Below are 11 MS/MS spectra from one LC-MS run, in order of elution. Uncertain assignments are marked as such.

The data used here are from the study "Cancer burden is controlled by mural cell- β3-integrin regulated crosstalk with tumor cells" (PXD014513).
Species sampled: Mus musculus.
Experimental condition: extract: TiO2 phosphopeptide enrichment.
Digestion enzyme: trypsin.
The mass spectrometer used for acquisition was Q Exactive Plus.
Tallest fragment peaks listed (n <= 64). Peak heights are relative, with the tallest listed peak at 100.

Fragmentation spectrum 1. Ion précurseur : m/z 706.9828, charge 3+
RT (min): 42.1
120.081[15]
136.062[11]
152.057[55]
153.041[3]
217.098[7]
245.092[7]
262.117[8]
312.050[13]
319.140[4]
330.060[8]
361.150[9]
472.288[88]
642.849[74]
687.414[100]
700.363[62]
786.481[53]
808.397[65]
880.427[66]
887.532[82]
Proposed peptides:
* FNGSSEDAS(ph)QETVSKPSLR (prob. 0.98)
Assigned peaks: 120.081 = imm. F; 245.092 = b2-NH3; 262.117 = b2; 319.140 = b3; 472.288 = y4; 642.849 = y12-H3PO4++; 687.414 = y6; 700.363 = y13-H3PO4++; 786.481 = y7; 808.397 = y15-H3PO4++; 880.427 = y17-H3PO4++; 887.532 = y8

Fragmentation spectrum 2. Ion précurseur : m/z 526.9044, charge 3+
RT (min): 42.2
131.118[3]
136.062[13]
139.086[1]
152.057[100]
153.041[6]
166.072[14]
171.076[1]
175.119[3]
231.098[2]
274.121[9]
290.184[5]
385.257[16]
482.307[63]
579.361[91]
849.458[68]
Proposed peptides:
* IC(cam)TEQSNS(ph)PPPIR (prob. 0.80)
* IC(cam)TEQS(ph)NSPPPIR (prob. 0.15)
Same sequence; the site is what is uncertain.
Assigned peaks (top candidate): 175.119 = y1; 231.098 = int(TE); 274.121 = b2; 290.184 = y5++; 385.257 = y3; 482.307 = y4; 579.361 = y5; 849.458 = y8-H3PO4

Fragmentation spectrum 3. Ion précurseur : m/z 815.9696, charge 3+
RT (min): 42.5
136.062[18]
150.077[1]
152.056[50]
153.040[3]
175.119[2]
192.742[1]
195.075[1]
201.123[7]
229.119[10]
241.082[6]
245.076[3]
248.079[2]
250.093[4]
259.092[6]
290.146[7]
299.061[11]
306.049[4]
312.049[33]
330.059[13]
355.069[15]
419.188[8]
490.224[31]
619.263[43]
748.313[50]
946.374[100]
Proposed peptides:
* VEEEQEADEEDVS(ph)EEEAEDR (prob. 0.90)
Assigned peaks: 175.119 = y1; 201.123 = a2; 229.119 = b2; 241.082 = int(EE-H2O); 245.076 = int(DE); 259.092 = int(EE); 290.146 = y2; 419.188 = y3; 490.224 = y4; 619.263 = y5; 748.313 = y6; 946.374 = y8-H3PO4

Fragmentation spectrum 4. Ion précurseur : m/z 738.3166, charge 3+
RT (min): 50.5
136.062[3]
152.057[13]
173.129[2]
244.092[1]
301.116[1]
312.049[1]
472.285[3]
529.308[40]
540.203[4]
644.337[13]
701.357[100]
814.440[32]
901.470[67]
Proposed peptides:
* S(ph)SSGSEHSTEGSVSLGDGPLSR (prob. 0.20)
* SSS(ph)GSEHSTEGSVSLGDGPLSR (prob. 0.20)
* SS(ph)SGSEHSTEGSVSLGDGPLSR (prob. 0.20)
* SSSGSEHS(ph)TEGSVSLGDGPLSR (prob. 0.10)
Same sequence; the site is what is uncertain.
Assigned peaks (top candidate): 244.092 = b3-H3PO4; 301.116 = b4-H3PO4; 472.285 = y4; 529.308 = y5; 644.337 = y6; 701.357 = y7; 814.440 = y8; 901.470 = y9

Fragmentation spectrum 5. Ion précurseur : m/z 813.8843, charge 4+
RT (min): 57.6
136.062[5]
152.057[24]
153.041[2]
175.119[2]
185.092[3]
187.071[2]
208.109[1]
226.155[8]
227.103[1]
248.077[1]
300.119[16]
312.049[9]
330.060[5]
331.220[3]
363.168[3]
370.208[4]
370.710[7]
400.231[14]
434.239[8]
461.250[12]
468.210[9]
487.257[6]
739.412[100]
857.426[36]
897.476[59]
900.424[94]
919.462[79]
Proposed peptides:
* (ac)-AADVSVTHRPPLS(ph)PEAEAEAETPETVDRR (prob. 0.30)
* (ac)-AADVS(ph)VTHRPPLSPEAEAEAETPETVDRR (prob. 0.30)
Same sequence; the site is what is uncertain.
Assigned peaks (top candidate): 175.119 = y1; 185.092 = b2; 300.119 = b3; 331.220 = y2; 468.210 = b5-H2O; 487.257 = y8++; 900.424 = y16++

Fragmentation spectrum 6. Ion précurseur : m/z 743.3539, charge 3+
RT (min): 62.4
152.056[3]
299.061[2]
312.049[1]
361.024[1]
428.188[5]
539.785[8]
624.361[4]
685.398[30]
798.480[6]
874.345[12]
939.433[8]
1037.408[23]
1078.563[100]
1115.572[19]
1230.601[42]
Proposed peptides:
* DRSS(ph)PPPGYIPDELHQIAR (prob. 0.75)
* DRS(ph)SPPPGYIPDELHQIAR (prob. 0.15)
Same sequence; the site is what is uncertain.
Assigned peaks (top candidate): 428.188 = b4-H3PO4; 539.785 = y9++; 624.361 = y5; 874.345 = b8; 939.433 = b9-H3PO4; 1037.408 = b9; 1078.563 = y9

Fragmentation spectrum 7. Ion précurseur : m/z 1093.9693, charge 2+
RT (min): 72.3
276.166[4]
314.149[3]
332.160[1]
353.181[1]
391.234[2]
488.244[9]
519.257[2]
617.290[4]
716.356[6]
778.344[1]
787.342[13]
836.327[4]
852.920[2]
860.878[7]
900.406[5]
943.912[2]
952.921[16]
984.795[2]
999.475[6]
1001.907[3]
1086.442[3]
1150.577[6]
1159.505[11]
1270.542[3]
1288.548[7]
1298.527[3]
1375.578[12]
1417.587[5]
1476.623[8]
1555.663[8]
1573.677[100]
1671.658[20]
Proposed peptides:
* ALPSFPTSEC(cam)VS(ph)DVEPDTR (prob. 0.99)
Assigned peaks: 276.166 = y2; 314.149 = int(PSF-H2O); 332.160 = int(PSF); 488.244 = y4; 617.290 = y5; 716.356 = y6; 787.342 = y14-H3PO4++; 836.327 = y14++; 860.878 = y15-H3PO4++; 900.406 = y8-H3PO4; 952.921 = y17-H3PO4++; 999.475 = y9-H3PO4; 1001.907 = y17++; 1159.505 = y10-H3PO4; 1288.548 = y11-H3PO4; 1375.578 = y12-H3PO4; 1476.623 = y13-H3PO4; 1573.677 = y14-H3PO4; 1671.658 = y14

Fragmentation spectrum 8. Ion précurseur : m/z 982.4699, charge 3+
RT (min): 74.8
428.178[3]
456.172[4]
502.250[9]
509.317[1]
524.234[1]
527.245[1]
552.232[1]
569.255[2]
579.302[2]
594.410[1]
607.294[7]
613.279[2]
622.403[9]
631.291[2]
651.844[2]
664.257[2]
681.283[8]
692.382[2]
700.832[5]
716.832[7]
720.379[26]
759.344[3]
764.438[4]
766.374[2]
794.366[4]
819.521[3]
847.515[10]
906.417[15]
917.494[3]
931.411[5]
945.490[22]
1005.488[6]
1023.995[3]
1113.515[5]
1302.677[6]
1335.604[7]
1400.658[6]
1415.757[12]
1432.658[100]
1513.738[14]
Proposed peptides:
* RVS(ph)AILPGAPDNELPSNEVFQEPEEK (prob. 0.90)
Assigned peaks: 428.178 = int(PSNE); 456.172 = int(PDNE); 502.250 = y4; 509.317 = b5-H3PO4; 527.245 = int(PSNEV); 569.255 = int(PDNEL); 579.302 = a5; 607.294 = b5; 613.279 = y5-H2O; 622.403 = b6-H3PO4; 631.291 = y5; 651.844 = b13-H3PO4++; 692.382 = a6; 700.832 = b13++; 716.832 = y12++; 720.379 = b6; 759.344 = y6; 847.515 = b9-H3PO4; 906.417 = y7; 917.494 = a9; 945.490 = b9; 1005.488 = y8; 1113.515 = y20++; 1302.677 = b13-H3PO4; 1335.604 = y11; 1400.658 = b13; 1415.757 = b14-H3PO4; 1432.658 = y12; 1513.738 = b14

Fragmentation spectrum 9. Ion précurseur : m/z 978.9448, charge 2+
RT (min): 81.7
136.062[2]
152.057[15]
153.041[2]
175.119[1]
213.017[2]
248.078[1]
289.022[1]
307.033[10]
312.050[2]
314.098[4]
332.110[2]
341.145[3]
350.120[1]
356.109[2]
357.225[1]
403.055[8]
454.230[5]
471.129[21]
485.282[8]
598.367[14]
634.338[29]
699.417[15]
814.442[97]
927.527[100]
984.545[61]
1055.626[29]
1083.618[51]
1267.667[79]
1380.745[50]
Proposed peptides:
* RTVQLTDLGVS(ph)DLEEDS (prob. 0.99)
Assigned peaks: 332.110 = y3-H2O; 350.120 = y3; 357.225 = b3; 485.282 = b4; 598.367 = b5; 634.338 = b12-H3PO4++; 699.417 = b6; 814.442 = b7; 927.527 = b8; 984.545 = b9; 1055.626 = a10; 1083.618 = b10; 1267.667 = b12-H3PO4; 1380.745 = b13-H3PO4

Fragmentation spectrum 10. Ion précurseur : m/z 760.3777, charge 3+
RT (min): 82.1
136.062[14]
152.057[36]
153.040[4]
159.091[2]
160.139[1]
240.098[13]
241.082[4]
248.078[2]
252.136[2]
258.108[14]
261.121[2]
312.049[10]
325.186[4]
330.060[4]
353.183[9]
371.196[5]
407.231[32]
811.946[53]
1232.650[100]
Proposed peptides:
* EQIMGPPIT(ph)PVKDSLWPYK (prob. 0.70)
* EQIMGPPITPVKDS(ph)LWPYK (prob. 0.20)
Same sequence; the site is what is uncertain.
Assigned peaks (top candidate): 159.091 = imm. W; 240.098 = b2-H2O; 241.082 = b2-NH3; 252.136 = int(GPP); 258.108 = b2; 261.121 = int(PY); 353.183 = b3-H2O; 371.196 = b3; 407.231 = y3; 811.946 = y14-H3PO4++; 1232.650 = y10

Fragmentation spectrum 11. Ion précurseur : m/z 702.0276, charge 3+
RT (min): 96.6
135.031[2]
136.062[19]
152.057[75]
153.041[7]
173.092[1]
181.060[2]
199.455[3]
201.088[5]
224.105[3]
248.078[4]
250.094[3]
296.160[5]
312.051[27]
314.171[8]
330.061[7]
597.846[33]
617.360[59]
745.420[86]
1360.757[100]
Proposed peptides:
* EALVSQPSS(ph)PGLLQSLLER (prob. 0.85)
Assigned peaks: 173.092 = a2; 201.088 = b2; 296.160 = b3-H2O; 314.171 = b3; 597.846 = y11-H3PO4++; 617.360 = y5; 745.420 = y6